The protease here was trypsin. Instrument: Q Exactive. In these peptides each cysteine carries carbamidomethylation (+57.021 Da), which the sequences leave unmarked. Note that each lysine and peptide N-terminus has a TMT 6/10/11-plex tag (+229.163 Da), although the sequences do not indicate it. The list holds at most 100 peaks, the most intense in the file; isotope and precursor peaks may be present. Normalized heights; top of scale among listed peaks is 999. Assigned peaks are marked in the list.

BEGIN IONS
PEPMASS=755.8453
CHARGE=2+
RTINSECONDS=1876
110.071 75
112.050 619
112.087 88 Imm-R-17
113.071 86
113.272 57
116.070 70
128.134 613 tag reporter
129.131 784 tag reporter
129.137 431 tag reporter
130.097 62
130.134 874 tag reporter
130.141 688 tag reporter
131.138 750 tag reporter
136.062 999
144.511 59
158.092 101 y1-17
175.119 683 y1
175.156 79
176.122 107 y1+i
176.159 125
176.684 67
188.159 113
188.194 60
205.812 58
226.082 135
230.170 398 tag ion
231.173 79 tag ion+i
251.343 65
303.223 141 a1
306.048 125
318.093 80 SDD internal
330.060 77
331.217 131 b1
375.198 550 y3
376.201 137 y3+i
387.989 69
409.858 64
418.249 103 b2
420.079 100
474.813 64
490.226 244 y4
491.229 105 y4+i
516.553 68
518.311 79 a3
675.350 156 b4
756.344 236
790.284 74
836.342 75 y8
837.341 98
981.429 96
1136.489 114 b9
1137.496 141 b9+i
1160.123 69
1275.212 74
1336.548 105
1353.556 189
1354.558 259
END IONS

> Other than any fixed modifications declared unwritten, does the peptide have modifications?
No, none to report.

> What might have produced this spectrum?
TSQEGSSDDAER
Estimated confidence: 0.99

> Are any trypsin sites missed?
It has none.

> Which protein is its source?
Transcriptional regulator ATRX (ATRX, P46100), residues 870 to 881.

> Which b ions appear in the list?
b1, b2, b4 and b9.